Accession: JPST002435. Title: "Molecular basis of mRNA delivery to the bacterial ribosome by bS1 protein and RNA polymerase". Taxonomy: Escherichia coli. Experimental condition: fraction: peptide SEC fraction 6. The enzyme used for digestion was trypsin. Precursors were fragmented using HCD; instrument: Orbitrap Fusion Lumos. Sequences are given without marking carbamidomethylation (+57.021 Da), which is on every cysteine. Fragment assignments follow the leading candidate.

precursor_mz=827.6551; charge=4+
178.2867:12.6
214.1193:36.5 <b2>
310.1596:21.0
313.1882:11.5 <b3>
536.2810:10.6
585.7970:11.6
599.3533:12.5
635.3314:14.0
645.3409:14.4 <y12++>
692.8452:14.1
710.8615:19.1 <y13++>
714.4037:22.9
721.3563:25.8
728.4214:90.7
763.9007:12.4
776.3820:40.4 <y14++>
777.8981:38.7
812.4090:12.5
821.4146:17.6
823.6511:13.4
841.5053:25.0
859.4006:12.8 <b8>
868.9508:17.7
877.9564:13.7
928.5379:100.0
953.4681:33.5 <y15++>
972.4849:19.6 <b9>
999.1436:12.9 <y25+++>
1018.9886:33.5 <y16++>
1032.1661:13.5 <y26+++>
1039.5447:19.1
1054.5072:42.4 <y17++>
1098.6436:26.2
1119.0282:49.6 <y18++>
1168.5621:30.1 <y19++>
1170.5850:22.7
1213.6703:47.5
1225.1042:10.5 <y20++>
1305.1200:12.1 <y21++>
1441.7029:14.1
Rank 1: VNVGDTLCIVEAMK[Biotin]MMNQIEADKSGTVK (0.40)
Observed mass: 3306.591 Da